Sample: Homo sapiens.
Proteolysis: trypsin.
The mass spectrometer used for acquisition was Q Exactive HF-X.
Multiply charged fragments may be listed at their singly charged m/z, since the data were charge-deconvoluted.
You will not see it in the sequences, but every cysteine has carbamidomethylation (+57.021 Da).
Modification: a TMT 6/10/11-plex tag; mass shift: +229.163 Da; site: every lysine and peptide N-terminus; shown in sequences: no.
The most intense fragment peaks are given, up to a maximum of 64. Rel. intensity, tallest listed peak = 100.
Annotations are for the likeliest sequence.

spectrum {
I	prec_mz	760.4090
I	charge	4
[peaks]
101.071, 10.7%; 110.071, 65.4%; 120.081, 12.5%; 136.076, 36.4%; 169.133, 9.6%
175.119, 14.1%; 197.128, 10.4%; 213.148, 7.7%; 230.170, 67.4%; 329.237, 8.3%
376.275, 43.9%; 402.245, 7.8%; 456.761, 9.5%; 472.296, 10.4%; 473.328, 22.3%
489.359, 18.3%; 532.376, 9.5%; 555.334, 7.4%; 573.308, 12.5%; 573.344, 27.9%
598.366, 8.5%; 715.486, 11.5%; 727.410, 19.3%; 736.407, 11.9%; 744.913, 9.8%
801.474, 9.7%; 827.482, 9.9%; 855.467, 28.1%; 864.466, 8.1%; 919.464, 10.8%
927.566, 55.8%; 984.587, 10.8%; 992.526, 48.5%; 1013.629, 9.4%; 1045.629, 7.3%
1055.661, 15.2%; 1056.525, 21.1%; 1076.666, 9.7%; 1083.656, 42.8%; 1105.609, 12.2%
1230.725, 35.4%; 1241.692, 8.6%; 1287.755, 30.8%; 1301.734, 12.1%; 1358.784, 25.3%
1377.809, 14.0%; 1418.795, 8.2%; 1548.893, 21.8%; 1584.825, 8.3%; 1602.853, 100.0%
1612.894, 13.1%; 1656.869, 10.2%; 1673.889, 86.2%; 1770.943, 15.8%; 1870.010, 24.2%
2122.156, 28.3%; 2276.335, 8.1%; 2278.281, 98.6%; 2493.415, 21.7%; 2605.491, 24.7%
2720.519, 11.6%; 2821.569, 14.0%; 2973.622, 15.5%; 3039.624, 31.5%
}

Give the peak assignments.
101.07,immonium Q
110.07,immonium H
120.08,immonium F
175.12,y1
230.17,whole tag
402.25,y4
598.37,y6-CH4SO
715.49,b2
727.41,y7-CH4SO
855.47,y8-CH4SO
919.46,y8
927.57,b4
984.59,b5
992.53,y9-CH4SO
1055.66,a6
1056.53,y9
1083.66,b6
1105.61,y10-CH4SO
1230.73,b7
1301.73,y12-CH4SO
1358.78,b8
1602.85,b10
1656.87,b11-NH3
1673.89,b11
1770.94,b12
1870.01,b13

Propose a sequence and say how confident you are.
1. QKPDGVFQEDAPVIHQEM(ox)IGGLR (prob. 0.99)

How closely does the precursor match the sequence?
The m/z calculates to 760.4088, so the error is +0.3 ppm.

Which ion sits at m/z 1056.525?
m/z 1056.525 is identified as y9, representing the last 9 residues (HQEMIGGLR), charge 1+.

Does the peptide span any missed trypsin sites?
There are none.

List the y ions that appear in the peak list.
y1, y4, y8 and y9.